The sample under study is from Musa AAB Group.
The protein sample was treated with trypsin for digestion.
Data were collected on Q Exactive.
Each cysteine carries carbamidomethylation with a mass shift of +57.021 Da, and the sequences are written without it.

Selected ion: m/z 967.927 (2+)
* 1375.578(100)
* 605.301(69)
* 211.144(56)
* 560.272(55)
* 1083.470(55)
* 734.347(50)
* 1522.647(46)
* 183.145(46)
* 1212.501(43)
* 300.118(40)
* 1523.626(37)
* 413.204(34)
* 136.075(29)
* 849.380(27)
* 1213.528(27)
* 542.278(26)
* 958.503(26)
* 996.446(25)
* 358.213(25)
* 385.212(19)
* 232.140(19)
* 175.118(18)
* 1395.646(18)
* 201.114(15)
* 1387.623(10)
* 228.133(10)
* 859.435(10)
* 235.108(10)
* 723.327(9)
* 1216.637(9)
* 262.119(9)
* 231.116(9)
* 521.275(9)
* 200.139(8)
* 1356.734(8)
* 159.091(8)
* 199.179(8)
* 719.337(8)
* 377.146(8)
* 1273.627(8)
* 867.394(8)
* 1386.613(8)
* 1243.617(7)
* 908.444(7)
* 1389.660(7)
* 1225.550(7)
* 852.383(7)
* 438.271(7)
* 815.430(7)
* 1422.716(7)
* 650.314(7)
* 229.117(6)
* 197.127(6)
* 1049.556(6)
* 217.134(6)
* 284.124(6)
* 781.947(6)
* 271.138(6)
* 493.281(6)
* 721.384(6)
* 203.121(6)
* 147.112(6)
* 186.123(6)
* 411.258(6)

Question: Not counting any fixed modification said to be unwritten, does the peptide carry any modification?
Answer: Negative.

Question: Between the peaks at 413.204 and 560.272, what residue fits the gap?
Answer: Peak-to-peak difference 147.068; matches phenylalanine (F), residue mass 147.068.

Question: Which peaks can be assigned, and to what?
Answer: y_1 +R (175.118) | y_2 +G (232.140) | y_5 +PFE (605.301) | y_6 +E (734.347) | y_7 +D (849.380) | y_8 +F (996.446) | y_9 +S (1083.470) | y_10 +E (1212.501) | y_11 +Y (1375.578) | y_12 +F (1522.647) | b_3 +SDP (300.118) | b_4 +L (413.204) | b_5 +F (560.272) | b_6 +Y (723.327) | b_7 +E (852.383) | int(PL) (211.144) | int(SF) (235.108) | int(PLF) (358.213) | int(PLFY) (521.275) | int(PLFYE) (650.314) | immonium Y (136.075)

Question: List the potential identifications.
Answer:
#1 SDPLFYESFDEPFEGR: 99%

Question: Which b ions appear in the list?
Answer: b3, b4, b5, b6 and b7.

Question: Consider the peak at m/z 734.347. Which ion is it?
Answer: mz=734.347; ion=y_6; description=the last 6 residues (EPFEGR), charge 1+

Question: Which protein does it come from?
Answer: (wild Malaysian banana) hypothetical protein (GSMUA_159270.1, A0A804JFS4, Musa acuminata), residues 25 to 40 (shared; other genes: 3).